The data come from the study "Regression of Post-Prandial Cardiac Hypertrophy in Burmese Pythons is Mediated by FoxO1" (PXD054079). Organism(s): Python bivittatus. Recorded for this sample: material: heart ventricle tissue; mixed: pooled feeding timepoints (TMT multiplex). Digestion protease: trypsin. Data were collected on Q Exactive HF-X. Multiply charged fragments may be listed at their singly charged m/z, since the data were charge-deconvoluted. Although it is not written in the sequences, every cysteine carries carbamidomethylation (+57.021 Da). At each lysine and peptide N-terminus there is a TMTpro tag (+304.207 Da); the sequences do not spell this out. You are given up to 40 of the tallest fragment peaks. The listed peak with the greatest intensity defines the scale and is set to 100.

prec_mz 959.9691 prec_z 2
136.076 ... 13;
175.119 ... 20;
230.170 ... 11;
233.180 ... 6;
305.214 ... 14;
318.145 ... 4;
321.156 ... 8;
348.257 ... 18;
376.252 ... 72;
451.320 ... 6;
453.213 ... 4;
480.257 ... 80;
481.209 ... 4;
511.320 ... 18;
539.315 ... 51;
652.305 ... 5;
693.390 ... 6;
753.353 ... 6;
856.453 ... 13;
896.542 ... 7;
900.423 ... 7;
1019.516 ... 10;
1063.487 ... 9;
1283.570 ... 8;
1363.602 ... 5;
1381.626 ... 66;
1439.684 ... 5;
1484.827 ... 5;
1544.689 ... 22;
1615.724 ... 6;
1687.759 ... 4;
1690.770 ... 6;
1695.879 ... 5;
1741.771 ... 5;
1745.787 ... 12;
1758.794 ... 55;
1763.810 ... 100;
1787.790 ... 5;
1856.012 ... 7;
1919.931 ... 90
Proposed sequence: AYPGYYFTGDAAYR, 99%
Formula: C85[13C]7H124N18[15N]2O25; Calculated monoisotopic mass: 1917.9222 Da; Precursor mass error: +0.8 ppm; Matched intensity: 47%; Protein match: Acetyl-coenzyme A synthetase (ACSS1, A0A9F2R4R5); Protein positions: 526-539; Taxon: Python bivittatus
Peak annotations: y_1 = 175.119, y_4 = 480.257, y_6 = 652.305, y_7 = 753.353, y_8 = 900.423, y_9 = 1063.487, y_11 = 1283.570, b_1 = 376.252, b_2 = 539.315, b_4 = 693.390, b_5 = 856.453, b_6 = 1019.516, b_10 = 1439.684, y_2-NH3 = 321.156, y_12-NH3 = 1363.602, a_1 = 348.257, a_2 = 511.320, int. YPG = 318.145, int. YPGY = 481.209, imm(Y) = 136.076, cleaved tag = 305.214